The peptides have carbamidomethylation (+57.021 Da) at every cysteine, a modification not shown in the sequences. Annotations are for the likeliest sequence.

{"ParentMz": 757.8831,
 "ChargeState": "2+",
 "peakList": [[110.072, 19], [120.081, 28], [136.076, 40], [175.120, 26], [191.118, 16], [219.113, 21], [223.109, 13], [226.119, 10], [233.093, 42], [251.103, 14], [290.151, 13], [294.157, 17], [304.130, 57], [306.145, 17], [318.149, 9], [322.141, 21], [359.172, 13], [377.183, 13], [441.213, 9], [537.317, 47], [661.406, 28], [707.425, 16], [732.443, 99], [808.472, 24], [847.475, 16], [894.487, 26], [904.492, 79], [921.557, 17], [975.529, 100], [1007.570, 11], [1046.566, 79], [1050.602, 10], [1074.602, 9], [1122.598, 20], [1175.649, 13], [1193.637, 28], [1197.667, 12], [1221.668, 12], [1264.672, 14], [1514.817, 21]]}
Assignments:
175.120: y(1) +R
661.406: y(5)
732.443: y(6) +A
847.475: y(7) +D
904.492: y(8) +G
975.529: y(9) +A
1046.566: y(10) +A
1193.637: y(11) +F
1264.672: y(12) +A
251.103: b(2) +YS
322.141: b(3) +A
233.093: b(2)-18
304.130: b(3)-18
223.109: a(2)
191.118: int(AF-28)
219.113: int(AF)
290.151: int(AFA)
306.145: int(SAF)
377.183: int(SAFA)
120.081: Imm-F
136.076: Imm-Y
First choice: YSAFAAGDAPYLLR
Match confidence: 99%
Also possible: none close
Molecular formula: C71H103N17O20 | Explained intensity: 71% | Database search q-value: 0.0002 | Taxon: Streptomyces rimosus | Order not fixed by the main ion series: Y1-S2, P10-L13

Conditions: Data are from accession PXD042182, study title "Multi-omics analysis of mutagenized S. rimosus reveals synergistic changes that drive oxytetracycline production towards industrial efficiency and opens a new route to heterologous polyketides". The sample originates from Streptomyces rimosus subsp. rimosus. The sample: material: cells. The protease here was trypsin. These spectra were measured on Q Exactive HF. Peaks come from MaxQuant's processed lists, in which most multiply charged fragments are given as 1+.